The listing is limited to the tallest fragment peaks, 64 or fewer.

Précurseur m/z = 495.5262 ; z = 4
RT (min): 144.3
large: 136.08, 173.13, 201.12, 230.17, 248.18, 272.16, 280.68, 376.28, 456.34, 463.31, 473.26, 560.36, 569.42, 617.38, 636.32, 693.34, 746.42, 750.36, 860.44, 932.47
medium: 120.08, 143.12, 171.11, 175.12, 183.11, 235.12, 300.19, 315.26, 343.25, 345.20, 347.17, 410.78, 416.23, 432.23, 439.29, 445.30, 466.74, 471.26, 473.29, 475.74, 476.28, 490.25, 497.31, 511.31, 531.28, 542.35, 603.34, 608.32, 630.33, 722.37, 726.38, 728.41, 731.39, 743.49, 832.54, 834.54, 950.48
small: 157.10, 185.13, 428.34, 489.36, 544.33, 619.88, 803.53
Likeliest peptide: (+229.16)-DAGYGGISLAVEGPSK(+229.16)
Chance of being right: 0.99
Elemental formula: C82[13C]8H145N19[15N]2O28 | Theoretical neutral mass: 1978.0777 Da | Error: -1.0 ppm | Bond coverage: 12 of 15 | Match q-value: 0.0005 | Protein match: Filamin-B (FLNB, O75369) | Neutral mass: 1978.076 Da | Residues the ladder does not order: I7-S8, L9-V11
Assigned peaks: 750.36 b6, 473.26 b3, 463.31 y2, 230.17 intact tag, 376.28 y1, 617.38 y4, 136.08 imm Y, 560.36 y3, 693.34 b5, 173.13 int. IS-28, 201.12 int. IS, 280.68 y3^2+, 636.32 b4, 932.47 b8-18, 746.42 y5, 272.16 int. SLA, 143.12 int. GI-28, 416.23 b2, 728.41 y5-18, 608.32 a4, 950.48 b8, 542.35 y3-18, 300.19 y4-18^2+, 183.11 int. IS-18, 171.11 int. GI, 722.37 a6, 445.30 y2-18, 345.20 b1, 185.13 int. LA

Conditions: Species sampled: Homo sapiens. Conditions of this sample: material: lung tissue; clinical group: never-smoker lung adenocarcinoma without EGFR or ALK alteration; extract: tryptic peptides, high-pH reversed-phase fraction, global proteome; fraction: 10. Digestion protease: trypsin. Spectra were recorded on Q Exactive using HCD fragmentation.